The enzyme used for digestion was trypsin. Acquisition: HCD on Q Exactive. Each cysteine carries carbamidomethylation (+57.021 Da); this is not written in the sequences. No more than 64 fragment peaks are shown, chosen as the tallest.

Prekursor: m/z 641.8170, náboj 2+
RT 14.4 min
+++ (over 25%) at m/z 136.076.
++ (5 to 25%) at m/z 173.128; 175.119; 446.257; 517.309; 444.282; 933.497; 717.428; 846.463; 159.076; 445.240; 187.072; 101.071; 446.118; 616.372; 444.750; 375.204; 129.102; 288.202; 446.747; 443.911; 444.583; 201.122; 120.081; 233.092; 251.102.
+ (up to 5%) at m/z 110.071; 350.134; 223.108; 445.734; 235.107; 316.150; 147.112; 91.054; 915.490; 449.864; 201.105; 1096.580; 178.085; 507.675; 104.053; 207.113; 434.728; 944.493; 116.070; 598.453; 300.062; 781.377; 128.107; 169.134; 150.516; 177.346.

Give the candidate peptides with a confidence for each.
DAYSQ[Deamidated]TVTQLR (0.99)

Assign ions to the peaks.
101.07	imm Q
136.08	imm Y
159.08	a2
173.13	internal TV-CO
175.12	y1
187.07	b2
201.12	internal TV
207.11	internal AY-CO
223.11	internal YS-CO
233.09	internal YS-H2O
235.11	internal AY
251.10	internal YS
288.20	y2
350.13	b3
517.31	y4
616.37	y5
717.43	y6
846.46	y7
915.49	y8-H2O
933.50	y8